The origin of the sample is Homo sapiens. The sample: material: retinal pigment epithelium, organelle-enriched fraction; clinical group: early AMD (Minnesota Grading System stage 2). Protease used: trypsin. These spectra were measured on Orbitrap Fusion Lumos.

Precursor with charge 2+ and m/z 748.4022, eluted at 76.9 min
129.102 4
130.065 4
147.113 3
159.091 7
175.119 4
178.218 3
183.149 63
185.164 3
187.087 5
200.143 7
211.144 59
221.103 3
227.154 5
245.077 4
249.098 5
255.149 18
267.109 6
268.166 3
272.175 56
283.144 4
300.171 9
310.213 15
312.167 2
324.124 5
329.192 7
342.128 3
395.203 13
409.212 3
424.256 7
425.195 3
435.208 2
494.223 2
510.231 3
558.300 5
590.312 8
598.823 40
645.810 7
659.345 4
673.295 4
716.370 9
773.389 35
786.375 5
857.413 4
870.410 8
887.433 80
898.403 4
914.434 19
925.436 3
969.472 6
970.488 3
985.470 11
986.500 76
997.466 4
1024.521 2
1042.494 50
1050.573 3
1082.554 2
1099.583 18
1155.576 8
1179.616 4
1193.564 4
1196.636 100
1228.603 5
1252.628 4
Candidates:
1. WIPLVNGGTTQGPR (prob. 0.99)
PTMs: none
Backbone bonds with an ion: 10 of 13
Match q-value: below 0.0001
From protein: Mitochondrial Rho GTPase 2 (RHOT2, Q8IXI1)
Protein positions: 97-110
Peak identities: 1196.636 is y12, 887.433 is y9, 986.500 is y10, 183.149 is int IP-CO, 211.144 is int IP, 598.823 is y12^2+, 773.389 is y8, 1099.583 is y11, 310.213 is int PLV, 300.171 is b2, 716.370 is y7, 590.312 is y12-NH3^2+, 870.410 is y9-NH3, 424.256 is int PLVN, 159.091 is immonium W, 329.192 is y3, 969.472 is y10-NH3, 558.300 is y5, 175.119 is y1, 1179.616 is y12-NH3, 659.345 is y6, 312.167 is y3-NH3, 1082.554 is y11-NH3
Looks chimeric with: EDPIGAGALYDYGR, charge 2, m/z 748.85; its peaks: 245.077 is b2, 342.128 is b3, 395.203 is y3, 510.231 is y4, 673.295 is y5, 786.375 is y6, 857.413 is y7, 914.434 is y8, 985.470 is y9, 1042.494 is y10, 1155.576 is y11, 1252.628 is y12